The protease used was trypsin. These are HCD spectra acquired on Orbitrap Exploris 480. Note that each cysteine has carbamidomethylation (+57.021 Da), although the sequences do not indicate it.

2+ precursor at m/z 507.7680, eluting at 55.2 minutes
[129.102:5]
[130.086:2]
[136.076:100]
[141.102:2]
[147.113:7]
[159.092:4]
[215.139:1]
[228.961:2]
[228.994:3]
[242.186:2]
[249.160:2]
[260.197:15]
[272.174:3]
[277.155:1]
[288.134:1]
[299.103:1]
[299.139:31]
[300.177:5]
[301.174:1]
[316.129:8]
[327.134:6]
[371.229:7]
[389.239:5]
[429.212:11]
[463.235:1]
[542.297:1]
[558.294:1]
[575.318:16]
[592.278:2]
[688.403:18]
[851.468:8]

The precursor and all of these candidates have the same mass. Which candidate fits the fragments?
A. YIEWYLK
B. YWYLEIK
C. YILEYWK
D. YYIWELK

YYIWELK, choice D. Matches among the b and y ions: 5 for A, 4 for B, 3 for C and 7 for D.

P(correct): 99%
Peak assignments: 129.10 y_1-H2O | 130.09 y_1-NH3 | 136.08 imm Y | 147.11 y_1 | 159.09 imm W | 242.19 y_2-H2O | 249.16 internal-YI-CO | 260.20 y_2 | 277.16 internal-YI | 288.13 internal-WE-CO | 299.14 a_2 | 316.13 internal-WE | 327.13 b_2 | 371.23 y_3-H2O | 389.24 y_3 | 429.21 internal-IWE | 463.24 internal-YIW | 542.30 internal-IWEL | 558.29 y_4-NH3 | 575.32 y_4 | 592.28 internal-YIWE | 688.40 y_5 | 851.47 y_6